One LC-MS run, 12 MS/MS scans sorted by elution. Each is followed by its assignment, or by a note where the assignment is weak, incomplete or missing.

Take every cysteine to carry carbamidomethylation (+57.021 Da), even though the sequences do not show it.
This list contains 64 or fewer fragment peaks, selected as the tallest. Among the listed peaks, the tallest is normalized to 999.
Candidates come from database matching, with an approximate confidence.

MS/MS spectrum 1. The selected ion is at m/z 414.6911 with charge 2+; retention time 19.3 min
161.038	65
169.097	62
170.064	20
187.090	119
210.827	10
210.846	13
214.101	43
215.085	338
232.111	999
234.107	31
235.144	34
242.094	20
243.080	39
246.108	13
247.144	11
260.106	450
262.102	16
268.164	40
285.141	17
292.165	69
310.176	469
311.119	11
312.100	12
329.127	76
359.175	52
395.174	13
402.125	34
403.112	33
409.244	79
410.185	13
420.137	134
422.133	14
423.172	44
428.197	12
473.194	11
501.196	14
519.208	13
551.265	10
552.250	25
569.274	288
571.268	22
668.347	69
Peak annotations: none
Peptide call: unassigned

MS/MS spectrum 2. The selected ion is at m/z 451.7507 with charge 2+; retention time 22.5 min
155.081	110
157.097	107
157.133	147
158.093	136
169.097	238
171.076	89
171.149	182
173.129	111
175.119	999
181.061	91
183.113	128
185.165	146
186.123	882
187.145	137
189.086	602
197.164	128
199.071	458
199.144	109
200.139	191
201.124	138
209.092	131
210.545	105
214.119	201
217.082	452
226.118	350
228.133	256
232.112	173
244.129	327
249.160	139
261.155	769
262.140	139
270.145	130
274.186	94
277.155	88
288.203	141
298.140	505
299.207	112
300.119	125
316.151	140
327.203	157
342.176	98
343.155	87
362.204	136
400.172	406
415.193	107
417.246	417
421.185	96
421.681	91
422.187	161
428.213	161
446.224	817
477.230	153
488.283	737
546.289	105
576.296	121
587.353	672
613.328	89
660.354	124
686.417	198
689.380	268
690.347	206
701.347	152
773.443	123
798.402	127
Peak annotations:
261.155 → y2 +NK
488.283 → y4 +QV
587.353 → y5 +V
686.417 → y6 +V
773.443 → y7 +S
217.082 → b2 +ES
316.151 → b3 +V
244.129 → y2-NH3
199.071 → b2-H2O
298.140 → b3-H2O
189.086 → a2
327.203 → internal VVQ
342.176 → internal QVN
Peptide call: ESVVQVNK (fair)

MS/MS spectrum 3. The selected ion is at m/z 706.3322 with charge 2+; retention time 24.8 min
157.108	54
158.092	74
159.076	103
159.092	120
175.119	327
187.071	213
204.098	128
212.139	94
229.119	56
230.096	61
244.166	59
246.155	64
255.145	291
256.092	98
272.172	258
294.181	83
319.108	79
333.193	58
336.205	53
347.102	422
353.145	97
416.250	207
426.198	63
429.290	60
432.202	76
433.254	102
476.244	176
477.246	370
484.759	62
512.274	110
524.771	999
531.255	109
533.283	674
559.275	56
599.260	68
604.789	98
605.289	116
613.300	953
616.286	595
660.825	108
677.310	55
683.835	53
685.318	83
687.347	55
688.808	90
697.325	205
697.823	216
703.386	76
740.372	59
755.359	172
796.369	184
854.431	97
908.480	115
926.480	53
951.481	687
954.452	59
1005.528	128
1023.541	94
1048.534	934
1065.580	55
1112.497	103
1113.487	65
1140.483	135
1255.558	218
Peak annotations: none
Peptide call: not identified

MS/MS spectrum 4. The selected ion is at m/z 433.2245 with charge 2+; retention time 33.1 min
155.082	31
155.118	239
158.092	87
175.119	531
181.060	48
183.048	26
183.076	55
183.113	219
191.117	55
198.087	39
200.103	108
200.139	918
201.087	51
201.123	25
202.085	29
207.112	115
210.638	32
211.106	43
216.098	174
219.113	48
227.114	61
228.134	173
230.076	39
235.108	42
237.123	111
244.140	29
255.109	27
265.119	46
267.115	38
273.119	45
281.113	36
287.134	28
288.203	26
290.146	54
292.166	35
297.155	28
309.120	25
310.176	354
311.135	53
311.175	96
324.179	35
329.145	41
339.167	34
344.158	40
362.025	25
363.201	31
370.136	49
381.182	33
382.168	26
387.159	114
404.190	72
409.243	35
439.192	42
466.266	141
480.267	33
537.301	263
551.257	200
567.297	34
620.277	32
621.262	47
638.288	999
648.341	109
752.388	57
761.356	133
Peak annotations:
310.176 → y2 +YK
409.243 → y3 +V
466.266 → y4 +G
537.301 → y5 +A
200.103 → b2 +AQ
329.145 → b3 +E
292.166 → y2-H2O
183.076 → b2-NH3
311.135 → b3-H2O
382.168 → b4-H2O
439.192 → b5-H2O
Peptide call: AQEAGVYK (fair)

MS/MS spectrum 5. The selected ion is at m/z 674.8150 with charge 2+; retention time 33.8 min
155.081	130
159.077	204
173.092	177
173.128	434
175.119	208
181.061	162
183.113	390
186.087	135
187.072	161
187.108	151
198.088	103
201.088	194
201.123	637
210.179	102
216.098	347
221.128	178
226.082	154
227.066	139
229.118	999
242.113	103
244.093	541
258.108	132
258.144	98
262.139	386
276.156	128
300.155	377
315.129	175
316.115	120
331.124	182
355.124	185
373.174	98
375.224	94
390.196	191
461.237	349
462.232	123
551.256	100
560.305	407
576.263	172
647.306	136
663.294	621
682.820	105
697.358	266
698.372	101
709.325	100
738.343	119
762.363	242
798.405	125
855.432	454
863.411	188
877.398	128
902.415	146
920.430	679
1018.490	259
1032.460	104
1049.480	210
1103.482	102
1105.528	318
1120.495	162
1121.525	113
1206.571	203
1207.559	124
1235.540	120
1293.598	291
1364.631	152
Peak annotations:
276.156 → y2 +EK
390.196 → y3 +N
461.237 → y4 +A
576.263 → y5 +D
647.306 → y6 +A
1235.540 → y12
229.118 → b2 +LD
258.144 → y2-H2O
373.174 → y3-NH3
1103.482 → y11-NH3
201.123 → a2
258.108 → internal ADA
315.129 → internal ANE
Peptide call: LDSEGTVADANEK (good)
Error: +0.0 ppm
Cleavages seen: 7 of 12

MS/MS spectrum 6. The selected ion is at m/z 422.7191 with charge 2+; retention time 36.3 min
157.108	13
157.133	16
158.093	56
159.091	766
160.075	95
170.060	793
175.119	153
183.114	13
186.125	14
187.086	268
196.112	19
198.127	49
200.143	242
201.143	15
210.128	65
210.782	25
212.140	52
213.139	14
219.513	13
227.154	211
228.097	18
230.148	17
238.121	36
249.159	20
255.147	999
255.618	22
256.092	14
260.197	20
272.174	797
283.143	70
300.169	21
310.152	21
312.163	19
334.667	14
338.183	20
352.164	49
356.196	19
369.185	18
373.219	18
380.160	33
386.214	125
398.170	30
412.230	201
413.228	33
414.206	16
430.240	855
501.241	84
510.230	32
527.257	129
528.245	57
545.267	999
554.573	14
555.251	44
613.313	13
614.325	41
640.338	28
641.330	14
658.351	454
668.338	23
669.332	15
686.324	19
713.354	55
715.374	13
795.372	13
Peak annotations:
175.119 → y1 +R
272.174 → y2 +P
545.267 → y5 +SGE
658.351 → y6 +L
300.169 → b2 +WL
157.108 → y1-H2O
158.093 → y1-NH3
255.147 → y2-NH3
527.257 → y5-H2O
528.245 → y5-NH3
640.338 → y6-H2O
641.330 → y6-NH3
555.251 → b5-H2O
414.206 → precursor-NH3²⁺
159.091 → immonium W
Peptide call: WLSGEPR (tentative)

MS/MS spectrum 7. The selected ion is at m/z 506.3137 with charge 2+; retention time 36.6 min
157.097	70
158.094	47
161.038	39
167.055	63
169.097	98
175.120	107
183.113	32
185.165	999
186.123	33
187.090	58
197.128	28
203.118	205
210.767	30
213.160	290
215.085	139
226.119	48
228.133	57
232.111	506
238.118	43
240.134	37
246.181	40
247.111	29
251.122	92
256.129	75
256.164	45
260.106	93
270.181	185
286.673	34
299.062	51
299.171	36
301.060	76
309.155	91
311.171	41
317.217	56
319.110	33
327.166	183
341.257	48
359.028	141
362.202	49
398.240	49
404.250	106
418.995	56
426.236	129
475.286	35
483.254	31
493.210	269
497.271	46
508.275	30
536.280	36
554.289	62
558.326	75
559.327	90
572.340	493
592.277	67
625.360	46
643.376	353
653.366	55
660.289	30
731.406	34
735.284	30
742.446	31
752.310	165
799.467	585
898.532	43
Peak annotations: none
Peptide call: none found

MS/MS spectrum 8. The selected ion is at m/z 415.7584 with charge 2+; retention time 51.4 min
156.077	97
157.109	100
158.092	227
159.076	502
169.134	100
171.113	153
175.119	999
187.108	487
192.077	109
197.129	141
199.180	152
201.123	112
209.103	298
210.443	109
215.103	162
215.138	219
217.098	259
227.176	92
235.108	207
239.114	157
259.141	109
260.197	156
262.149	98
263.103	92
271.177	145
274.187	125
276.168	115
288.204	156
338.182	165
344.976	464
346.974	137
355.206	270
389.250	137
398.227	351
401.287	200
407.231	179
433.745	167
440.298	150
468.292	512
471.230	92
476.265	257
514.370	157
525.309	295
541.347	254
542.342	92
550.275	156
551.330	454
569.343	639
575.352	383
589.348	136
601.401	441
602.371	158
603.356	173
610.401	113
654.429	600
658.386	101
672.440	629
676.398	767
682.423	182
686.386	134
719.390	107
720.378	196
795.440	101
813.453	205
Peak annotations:
175.119 → y1 +R
288.204 → y2 +L
401.287 → y3 +I
514.370 → y4 +I
601.401 → y5 +S
672.440 → y6 +A
159.076 → b2 +SA
157.109 → y1-H2O
158.092 → y1-NH3
271.177 → y2-NH3
654.429 → y6-H2O
Peptide call: SAASIILR (good)
Error: +0.1 ppm
Cleavages seen: 6 of 7

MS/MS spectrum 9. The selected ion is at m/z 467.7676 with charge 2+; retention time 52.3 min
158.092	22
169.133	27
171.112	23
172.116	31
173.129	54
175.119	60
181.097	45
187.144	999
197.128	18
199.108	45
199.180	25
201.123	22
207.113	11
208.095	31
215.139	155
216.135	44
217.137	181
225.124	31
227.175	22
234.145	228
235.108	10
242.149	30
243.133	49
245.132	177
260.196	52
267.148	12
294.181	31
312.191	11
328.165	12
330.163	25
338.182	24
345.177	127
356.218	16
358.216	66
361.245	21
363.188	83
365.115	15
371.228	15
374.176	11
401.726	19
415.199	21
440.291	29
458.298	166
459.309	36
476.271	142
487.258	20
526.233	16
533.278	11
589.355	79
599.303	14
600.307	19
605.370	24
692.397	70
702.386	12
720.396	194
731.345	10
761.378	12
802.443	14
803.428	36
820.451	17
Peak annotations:
234.145 → y2 +SK
363.188 → y3 +E
476.271 → y4 +L
589.355 → y5 +I
720.396 → y6 +M
215.139 → b2 +TI
216.135 → y2-H2O
345.177 → y3-H2O
702.386 → y6-H2O
197.128 → b2-H2O
328.165 → b3-H2O
187.144 → a2
199.180 → internal IL-CO
217.137 → internal IM-CO
225.124 → internal LE-H2O
227.175 → internal IL
243.133 → internal LE
245.132 → internal IM
330.163 → internal LES
356.218 → internal ILE
358.216 → internal IMI
487.258 → internal MILE
Peptide call: TIMILESK (good)
Error: +0.2 ppm
Cleavages seen: 5 of 7

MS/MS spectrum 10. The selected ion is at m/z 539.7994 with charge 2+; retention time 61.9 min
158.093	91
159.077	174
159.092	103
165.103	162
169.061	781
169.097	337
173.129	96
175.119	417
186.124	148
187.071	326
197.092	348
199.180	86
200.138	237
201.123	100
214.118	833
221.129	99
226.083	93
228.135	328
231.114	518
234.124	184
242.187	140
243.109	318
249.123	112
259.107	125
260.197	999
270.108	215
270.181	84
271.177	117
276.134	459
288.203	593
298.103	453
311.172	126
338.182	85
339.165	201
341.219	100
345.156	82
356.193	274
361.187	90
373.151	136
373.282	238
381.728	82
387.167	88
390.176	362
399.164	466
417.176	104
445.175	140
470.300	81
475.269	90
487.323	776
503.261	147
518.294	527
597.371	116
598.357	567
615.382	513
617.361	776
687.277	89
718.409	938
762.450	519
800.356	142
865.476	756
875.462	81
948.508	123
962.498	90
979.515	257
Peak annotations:
175.119 → y1 +R
288.203 → y2 +I
518.294 → y4 +TE
617.361 → y5 +V
718.409 → y6 +T
865.476 → y7 +F
979.515 → y8 +N
214.118 → b2 +VN
361.187 → b3 +F
158.093 → y1-NH3
271.177 → y2-NH3
962.498 → y8-NH3
197.092 → b2-NH3
186.124 → a2
Peptide call: VNFTVTEIR (firm)
Error: +2.2 ppm
Cleavages seen: 7 of 8

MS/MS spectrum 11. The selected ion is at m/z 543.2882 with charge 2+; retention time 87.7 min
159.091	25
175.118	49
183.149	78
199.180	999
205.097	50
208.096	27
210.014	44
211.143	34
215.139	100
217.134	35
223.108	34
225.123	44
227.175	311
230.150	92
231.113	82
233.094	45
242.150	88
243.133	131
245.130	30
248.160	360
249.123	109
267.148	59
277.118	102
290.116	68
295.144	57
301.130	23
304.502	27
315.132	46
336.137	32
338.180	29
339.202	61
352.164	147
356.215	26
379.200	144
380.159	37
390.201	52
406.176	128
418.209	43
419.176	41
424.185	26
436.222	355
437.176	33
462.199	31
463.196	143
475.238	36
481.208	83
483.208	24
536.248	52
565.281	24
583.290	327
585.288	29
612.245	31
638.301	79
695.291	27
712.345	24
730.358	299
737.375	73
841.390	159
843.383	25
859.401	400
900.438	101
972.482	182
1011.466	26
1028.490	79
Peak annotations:
248.160 → y2 +TK
379.200 → y3 +M
436.222 → y4 +G
583.290 → y5 +F
730.358 → y6 +F
859.401 → y7 +E
972.482 → y8 +L
227.175 → b2 +IL
356.215 → b3 +E
230.150 → y2-H2O
418.209 → y4-H2O
565.281 → y5-H2O
712.345 → y6-H2O
841.390 → y7-H2O
199.180 → a2
205.097 → internal FG
215.139 → internal LE-CO
225.123 → internal LE-H2O
233.094 → internal MT
243.133 → internal LE
249.123 → internal EF-CO
267.148 → internal FF-CO
277.118 → internal EF
290.116 → internal GMT
295.144 → internal FF
336.137 → internal FGM
352.164 → internal FFG
390.201 → internal LEF
406.176 → internal EFF-H2O
424.185 → internal EFF
481.208 → internal EFFG
483.208 → internal FFGM
Peptide call: ILEFFGMTK (firm)
Error: -0.8 ppm
Cleavages seen: 7 of 8

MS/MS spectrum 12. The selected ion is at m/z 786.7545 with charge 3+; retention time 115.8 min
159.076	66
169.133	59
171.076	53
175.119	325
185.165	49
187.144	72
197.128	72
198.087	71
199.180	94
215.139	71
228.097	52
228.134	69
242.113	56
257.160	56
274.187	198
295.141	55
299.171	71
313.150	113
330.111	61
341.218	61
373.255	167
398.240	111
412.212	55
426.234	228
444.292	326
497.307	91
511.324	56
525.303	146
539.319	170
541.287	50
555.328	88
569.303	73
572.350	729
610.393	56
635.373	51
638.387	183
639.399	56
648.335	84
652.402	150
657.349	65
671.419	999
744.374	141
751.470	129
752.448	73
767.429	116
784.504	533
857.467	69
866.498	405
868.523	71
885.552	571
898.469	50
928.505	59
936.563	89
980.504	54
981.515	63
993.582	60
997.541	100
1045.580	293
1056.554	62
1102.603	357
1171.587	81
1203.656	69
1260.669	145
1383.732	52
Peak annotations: none
Peptide call: not identified

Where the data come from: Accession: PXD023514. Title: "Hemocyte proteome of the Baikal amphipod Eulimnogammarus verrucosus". Sample conditions: organism: Eulimnogammarus verrucosus; material: hemocytes. Digestion was done with trypsin. The instrument was Q Exactive.